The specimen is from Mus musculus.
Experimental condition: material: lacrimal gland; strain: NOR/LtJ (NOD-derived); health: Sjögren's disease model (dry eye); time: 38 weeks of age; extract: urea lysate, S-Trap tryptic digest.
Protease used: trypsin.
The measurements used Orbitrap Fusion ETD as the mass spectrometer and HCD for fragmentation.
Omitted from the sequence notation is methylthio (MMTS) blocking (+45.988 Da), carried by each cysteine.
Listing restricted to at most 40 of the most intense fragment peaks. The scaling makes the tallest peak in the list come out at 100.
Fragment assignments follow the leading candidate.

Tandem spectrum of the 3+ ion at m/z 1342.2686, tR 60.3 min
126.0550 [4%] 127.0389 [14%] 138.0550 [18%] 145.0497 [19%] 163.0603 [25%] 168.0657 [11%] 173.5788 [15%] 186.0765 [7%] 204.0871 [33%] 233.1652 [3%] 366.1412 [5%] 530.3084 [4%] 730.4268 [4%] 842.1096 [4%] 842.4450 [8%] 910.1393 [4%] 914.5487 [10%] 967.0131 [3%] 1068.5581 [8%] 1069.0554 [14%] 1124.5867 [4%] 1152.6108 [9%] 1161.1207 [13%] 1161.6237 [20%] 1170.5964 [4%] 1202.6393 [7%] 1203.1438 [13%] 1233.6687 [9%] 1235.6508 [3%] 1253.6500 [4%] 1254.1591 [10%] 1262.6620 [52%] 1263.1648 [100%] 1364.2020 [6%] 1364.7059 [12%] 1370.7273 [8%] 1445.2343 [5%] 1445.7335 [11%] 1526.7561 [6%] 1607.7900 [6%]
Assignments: 138.0550 (HexNAc fragment oxonium), 168.0657 (HexNAc-2H2O oxonium), 186.0765 (HexNAc-H2O oxonium), 204.0871 (HexNAc oxonium), 233.1652 (a2), 366.1412 (HexHexNAc oxonium), 530.3084 (y4), 730.4268 (y6), 842.1096 (Y1^3), 842.4450 (Y1^3 13C), 914.5487 (y8), 967.0131 (y17^2), 1161.1207 (Y0^2), 1161.6237 (Y0^2 13C), 1233.6687 (y11), 1262.6620 (Y1^2), 1263.1648 (Y1^2 13C), 1364.2020 (Y2^2), 1364.7059 (Y2^2 13C), 1370.7273 (y12), 1445.2343 (Y3^2), 1445.7335 (Y3^2 13C)
Candidate: LFQPN(HexNAc2Hex8)HTIHGFDLASINIQR at M+1, 90%
Modified residues: an N-glycan of composition HexNAc2Hex8 on N5
Elemental formula: C169H267N33O79
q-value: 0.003
Source protein: Lactoperoxidase (Lpo, Q5SW46)
Order not shown by the fragments: L1-Q3, P4-I8, G10-D12, L13-A14, S15-I16, N17-R20